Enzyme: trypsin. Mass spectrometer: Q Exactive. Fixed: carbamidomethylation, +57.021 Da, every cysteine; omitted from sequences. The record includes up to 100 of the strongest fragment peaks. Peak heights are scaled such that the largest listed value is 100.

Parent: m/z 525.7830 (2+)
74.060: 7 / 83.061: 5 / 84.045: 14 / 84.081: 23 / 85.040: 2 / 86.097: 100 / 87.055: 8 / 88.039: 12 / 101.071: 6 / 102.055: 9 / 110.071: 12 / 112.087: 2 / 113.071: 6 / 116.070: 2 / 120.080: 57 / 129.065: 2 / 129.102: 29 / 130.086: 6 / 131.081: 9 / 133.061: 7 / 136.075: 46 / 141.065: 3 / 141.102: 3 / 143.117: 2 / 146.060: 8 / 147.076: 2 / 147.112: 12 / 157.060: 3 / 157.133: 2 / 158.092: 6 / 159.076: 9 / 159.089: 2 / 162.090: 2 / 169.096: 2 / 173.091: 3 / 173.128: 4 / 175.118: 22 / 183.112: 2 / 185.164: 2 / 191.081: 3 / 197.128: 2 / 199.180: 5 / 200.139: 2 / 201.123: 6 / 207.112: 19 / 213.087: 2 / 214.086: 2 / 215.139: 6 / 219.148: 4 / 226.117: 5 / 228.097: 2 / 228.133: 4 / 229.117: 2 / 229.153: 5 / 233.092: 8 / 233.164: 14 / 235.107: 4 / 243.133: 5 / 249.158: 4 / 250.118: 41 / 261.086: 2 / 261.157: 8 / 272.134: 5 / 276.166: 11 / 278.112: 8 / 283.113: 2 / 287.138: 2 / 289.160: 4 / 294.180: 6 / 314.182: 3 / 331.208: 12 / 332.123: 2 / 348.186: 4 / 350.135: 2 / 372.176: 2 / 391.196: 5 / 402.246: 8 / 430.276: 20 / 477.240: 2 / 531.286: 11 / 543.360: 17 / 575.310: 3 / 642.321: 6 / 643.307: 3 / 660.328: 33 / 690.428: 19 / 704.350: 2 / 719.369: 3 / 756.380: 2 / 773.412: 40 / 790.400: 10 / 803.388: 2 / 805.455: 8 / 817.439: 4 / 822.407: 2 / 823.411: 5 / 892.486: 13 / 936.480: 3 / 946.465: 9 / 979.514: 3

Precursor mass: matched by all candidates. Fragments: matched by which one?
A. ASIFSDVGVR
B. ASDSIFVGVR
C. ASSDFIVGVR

C
Matched fragment ions of the b and y series: 6 for A, 7 for B and 9 for C.

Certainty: near certain, 99%
Peak assignments: [(86.097, "immonium L/I"), (88.039, "immonium D"), (112.087, "immonium R-NH3"), (120.080, "immonium F"), (131.081, "a2"), (141.065, "b2-H2O"), (158.092, "y1-NH3"), (159.076, "b2"), (175.118, "y1"), (228.097, "b3-H2O"), (314.182, "y3-NH3"), (331.208, "y3"), (332.123, "int(SDF-H2O)"), (350.135, "int(SDF)"), (430.276, "y4"), (543.360, "y5"), (690.428, "y6"), (805.455, "y7"), (892.486, "y8"), (979.514, "y9")]
Probable co-eluting peptide: NYLEELNR, charge 2, m/z 525.76; its peaks: b2 278.112, y2 289.160, b3 391.196, y3 402.246, y4 531.286, y5 660.328, y6 773.412, y7 936.480